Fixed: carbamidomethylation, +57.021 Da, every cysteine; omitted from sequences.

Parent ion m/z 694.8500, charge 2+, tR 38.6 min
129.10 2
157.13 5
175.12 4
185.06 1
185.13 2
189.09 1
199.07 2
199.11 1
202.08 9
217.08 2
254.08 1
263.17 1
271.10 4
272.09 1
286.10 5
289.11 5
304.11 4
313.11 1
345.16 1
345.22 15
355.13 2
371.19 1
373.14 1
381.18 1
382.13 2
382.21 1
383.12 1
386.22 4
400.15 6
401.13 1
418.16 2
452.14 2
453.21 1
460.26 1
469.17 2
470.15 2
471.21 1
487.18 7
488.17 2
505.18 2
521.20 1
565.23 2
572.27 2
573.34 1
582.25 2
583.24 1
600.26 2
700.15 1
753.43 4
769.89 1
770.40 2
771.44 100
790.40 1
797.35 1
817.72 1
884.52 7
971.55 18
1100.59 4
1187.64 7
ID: SNSESIPTIDGLR, probability 90%
Monoisotopic mass: 1387.6943 Da
Mass error: -6.4 ppm
Source protein: STAM-binding protein (STAMBP, O95630)
Observed mass: 1387.685 Da
Residues whose order the peaks leave open: S1-N2, P7-I9, G11-L12
What each peak is: 175.12 = y1 | 185.06 = b2-NH3 | 189.09 = int(SE-CO) | 199.07 = int(SE-H2O) | 199.11 = int(PT) | 202.08 = b2 | 217.08 = int(SE) | 271.10 = b3-H2O | 272.09 = b3-NH3 | 286.10 = int(SES-H2O) | 289.11 = b3 | 304.11 = int(SES) | 345.22 = y3 | 386.22 = y7++ | 400.15 = b4-H2O | 401.13 = b4-NH3 | 418.16 = b4 | 460.26 = y4 | 487.18 = b5-H2O | 505.18 = b5 | 600.26 = b6-H2O | 771.44 = y7 | 884.52 = y8 | 971.55 = y9 | 1100.59 = y10 | 1187.64 = y11

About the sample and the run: Sample: Homo sapiens. Method used for fragmentation: HCD.